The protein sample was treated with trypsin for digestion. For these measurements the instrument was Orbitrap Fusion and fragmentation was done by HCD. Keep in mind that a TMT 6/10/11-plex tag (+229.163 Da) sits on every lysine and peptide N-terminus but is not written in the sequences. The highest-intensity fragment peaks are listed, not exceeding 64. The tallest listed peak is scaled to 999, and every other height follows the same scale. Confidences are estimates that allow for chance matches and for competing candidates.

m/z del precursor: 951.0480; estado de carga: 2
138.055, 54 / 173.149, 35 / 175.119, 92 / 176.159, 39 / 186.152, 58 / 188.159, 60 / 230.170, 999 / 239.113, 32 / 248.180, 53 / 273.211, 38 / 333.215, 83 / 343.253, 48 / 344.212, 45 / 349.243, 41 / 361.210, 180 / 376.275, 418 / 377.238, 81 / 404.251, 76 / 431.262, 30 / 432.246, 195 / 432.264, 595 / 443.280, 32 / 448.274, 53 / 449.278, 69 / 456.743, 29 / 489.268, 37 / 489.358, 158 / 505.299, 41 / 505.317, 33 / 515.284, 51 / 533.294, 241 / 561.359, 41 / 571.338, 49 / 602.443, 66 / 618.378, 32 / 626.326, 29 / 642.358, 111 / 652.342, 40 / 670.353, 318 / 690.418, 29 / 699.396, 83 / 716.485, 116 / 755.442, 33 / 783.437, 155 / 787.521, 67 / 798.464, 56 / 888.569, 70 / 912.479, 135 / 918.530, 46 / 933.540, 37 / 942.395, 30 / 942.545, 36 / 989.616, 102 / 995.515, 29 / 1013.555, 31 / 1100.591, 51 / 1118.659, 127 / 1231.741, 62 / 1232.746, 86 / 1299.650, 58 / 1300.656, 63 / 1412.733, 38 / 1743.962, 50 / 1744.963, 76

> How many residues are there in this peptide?
13 residues in total.

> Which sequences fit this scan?
MATHLETTANLLK (very high)

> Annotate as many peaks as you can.
230.170 -> intact tag, 239.113 -> int(TH), 333.215 -> a_1, 361.210 -> b_1, 376.275 -> y_1, 404.251 -> a_2, 432.246 -> b_2, 456.743 -> b_6 2+, 489.358 -> y_2, 505.299 -> a_3, 515.284 -> b_3-H2O, 533.294 -> b_3, 602.443 -> y_3, 642.358 -> a_4, 652.342 -> b_4-H2O, 670.353 -> b_4, 716.485 -> y_4, 755.442 -> a_5, 783.437 -> b_5, 787.521 -> y_5, 888.569 -> y_6, 912.479 -> b_6, 989.616 -> y_7, 995.515 -> b_7-H2O, 1118.659 -> y_8, 1231.741 -> y_9, 1232.746 -> y_9 isotope, 1299.650 -> b_10, 1300.656 -> b_10 isotope, 1412.733 -> b_11